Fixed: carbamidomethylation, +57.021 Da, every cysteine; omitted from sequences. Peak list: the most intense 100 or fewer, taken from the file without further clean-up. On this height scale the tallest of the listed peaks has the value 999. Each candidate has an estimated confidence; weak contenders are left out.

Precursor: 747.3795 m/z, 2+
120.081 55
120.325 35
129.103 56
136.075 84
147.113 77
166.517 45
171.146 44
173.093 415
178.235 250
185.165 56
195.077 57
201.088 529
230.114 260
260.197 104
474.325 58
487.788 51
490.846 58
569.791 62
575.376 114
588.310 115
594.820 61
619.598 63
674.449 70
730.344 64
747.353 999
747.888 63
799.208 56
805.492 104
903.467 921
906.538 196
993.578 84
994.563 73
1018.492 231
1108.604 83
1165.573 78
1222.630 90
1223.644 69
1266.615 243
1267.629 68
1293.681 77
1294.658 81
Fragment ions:
y1 +K 147.113
y2 +L 260.197
y4 +TI 474.325
y5 +T 575.376
y6 +V 674.449
y7 +M 805.492
y8 +T 906.538
y9 +S 993.578
y11 +DN 1222.630
y12 +A 1293.681
b2 +AE 201.088
y1-H2O 129.103
a2 173.093
Call: AEADNSTMVTTILK
Conf.: near certain, 99%
Modifications: none | Elemental formula: C62H108N16O24S | Theoretical neutral mass: 1492.7443 Da | Share of listed intensity explained: 31% | Bonds covered: 10 of 13 | Taxon: Trichoplusia ni

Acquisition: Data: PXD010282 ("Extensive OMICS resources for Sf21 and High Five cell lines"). Species listed for the study: Spodoptera frugiperda and Trichoplusia ni. Experimental condition: strain: High Five; material: cells; extract: tryptic peptides, high pH reversed-phase prefractionated; method: MaxQuant Andromeda peak list, HCD FTMS. Digestion enzyme: trypsin. Fragments with a clear isotope pattern were recalculated as singly charged ions.